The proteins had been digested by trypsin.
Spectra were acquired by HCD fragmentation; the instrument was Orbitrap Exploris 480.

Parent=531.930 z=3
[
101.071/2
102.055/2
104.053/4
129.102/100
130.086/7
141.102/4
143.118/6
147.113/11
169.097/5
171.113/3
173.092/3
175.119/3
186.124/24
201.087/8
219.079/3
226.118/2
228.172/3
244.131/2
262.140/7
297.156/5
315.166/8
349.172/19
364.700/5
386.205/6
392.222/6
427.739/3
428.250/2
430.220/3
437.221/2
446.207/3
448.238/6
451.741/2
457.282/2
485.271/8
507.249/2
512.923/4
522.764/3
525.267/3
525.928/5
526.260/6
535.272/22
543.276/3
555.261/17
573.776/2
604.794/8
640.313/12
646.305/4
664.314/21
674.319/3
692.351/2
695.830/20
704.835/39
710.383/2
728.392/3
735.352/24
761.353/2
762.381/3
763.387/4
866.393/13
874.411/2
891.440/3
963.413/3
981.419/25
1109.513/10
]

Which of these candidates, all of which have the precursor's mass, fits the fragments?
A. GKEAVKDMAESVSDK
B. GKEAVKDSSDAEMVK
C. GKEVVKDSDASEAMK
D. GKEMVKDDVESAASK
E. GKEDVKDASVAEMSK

Best fit: A

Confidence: 0.99
Matched peaks:
102.055  imm E
104.053  imm M
129.102  y1-18
130.086  y1-17
143.118  internal AV-28
147.113  y1
169.097  b2-17
171.113  internal AV
173.092  internal EA-28
186.124  b2
201.087  internal EA
228.172  internal VK
244.131  y2-18
262.140  y2
297.156  b3-18
315.166  b3
349.172  y3
364.700  b7^2
386.205  b4
428.250  internal KEAV
430.220  b8^2
446.207  internal KDMA
448.238  y4
485.271  b5
512.923  y14^3
525.928  prec-18^3
526.260  prec-17^3
535.272  y5
555.261  y10^2
573.776  b11^2
604.794  y11^2
640.313  y12^2
646.305  y6-18
664.314  y6
695.830  y13-18^2
704.835  y13^2
710.383  b7-18
728.392  b7
735.352  y7
866.393  y8
963.413  y9-18
981.419  y9
1109.513  y10